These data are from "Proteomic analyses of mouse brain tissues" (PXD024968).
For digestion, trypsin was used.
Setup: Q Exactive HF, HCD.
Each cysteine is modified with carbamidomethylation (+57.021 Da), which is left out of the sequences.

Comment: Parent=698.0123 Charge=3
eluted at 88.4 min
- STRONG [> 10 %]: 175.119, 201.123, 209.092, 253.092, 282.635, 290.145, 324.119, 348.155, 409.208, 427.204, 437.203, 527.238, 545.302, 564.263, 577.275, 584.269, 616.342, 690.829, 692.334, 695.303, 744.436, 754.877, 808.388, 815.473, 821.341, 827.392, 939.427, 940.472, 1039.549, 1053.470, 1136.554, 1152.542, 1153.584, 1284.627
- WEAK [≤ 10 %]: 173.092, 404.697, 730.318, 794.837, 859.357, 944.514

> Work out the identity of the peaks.
* 175.119 = y1
* 209.092 = b2
* 253.092 = internal HD
* 282.635 = y4++
* 290.145 = y2
* 324.119 = b3
* 348.155 = y5++
* 404.697 = y6++
* 409.208 = a4
* 427.204 = y3
* 437.203 = b4
* 527.238 = y8++
* 564.263 = y4
* 584.269 = b5
* 690.829 = y11++
* 692.334 = precursor-NH3+++
* 695.303 = y5
* 754.877 = y12++
* 808.388 = y6
* 827.392 = b7
* 939.427 = y7
* 940.472 = b8
* 1039.549 = b9
* 1053.470 = y8
* 1136.554 = b10-NH3
* 1152.542 = y9
* 1153.584 = b10
* 1284.627 = b11

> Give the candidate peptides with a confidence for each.
[Gln->pyro-Glu]-QPDLFKDIVNMLMHHDR [90%]

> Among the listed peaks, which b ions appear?
b2, b3, b4, b5, b7, b8, b9, b10 and b11.

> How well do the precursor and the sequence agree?
The theoretical value, m/z 698.0083, yields a relative error of +5.8 ppm.

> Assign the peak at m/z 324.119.
The signal at m/z 324.119 is annotated b3: the first 3 residues (QPD), charge 1+.